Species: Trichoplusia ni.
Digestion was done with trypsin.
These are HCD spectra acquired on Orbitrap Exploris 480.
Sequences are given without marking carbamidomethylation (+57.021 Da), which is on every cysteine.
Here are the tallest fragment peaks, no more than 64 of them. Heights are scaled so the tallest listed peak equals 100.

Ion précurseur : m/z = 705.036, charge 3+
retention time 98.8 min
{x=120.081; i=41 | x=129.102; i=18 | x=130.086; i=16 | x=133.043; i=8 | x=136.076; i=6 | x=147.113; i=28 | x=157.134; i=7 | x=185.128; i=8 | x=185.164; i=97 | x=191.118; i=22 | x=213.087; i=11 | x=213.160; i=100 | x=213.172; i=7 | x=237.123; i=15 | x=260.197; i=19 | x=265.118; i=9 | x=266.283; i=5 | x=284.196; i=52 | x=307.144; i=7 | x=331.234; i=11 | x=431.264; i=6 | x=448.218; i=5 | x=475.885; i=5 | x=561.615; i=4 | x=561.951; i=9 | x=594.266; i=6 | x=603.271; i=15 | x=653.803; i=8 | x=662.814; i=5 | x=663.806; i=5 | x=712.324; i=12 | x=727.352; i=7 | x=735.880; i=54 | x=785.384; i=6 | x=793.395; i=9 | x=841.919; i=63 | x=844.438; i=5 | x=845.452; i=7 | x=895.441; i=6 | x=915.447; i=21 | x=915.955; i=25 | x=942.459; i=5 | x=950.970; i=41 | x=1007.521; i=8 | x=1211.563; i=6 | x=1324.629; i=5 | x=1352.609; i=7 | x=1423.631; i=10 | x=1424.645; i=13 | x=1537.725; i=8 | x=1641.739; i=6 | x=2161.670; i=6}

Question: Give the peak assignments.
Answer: y1 at 147.113, y2 at 260.197, y3 at 331.234, y12++ at 735.880, y13++ at 793.395, y14++ at 841.919, y15++ at 915.447, y16++ at 950.970, y17++ at 1007.521, b2 at 213.160, b3 at 284.196, b4 at 431.264, y1-H2O at 129.102, y1-NH3 at 130.086, y16-NH3++ at 942.459, a2 at 185.164, internal LA-CO at 157.134, internal LA at 185.128, internal PD at 213.087, F immonium at 120.081, C(cam) immonium at 133.043, y15++ M+1 at 915.955

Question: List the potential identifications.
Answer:
#1 VLAFPDTRVFQCNSFAIK (prob. 99%)

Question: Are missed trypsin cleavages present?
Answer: No cut occurred after R8, so the count is 1.

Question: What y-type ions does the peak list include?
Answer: y1, y2, y3, y12, y13, y14, y15, y16 and y17.

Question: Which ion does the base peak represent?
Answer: You are looking at b2 at m/z 213.160, which corresponds to the first 2 residues (VL), charge 1+.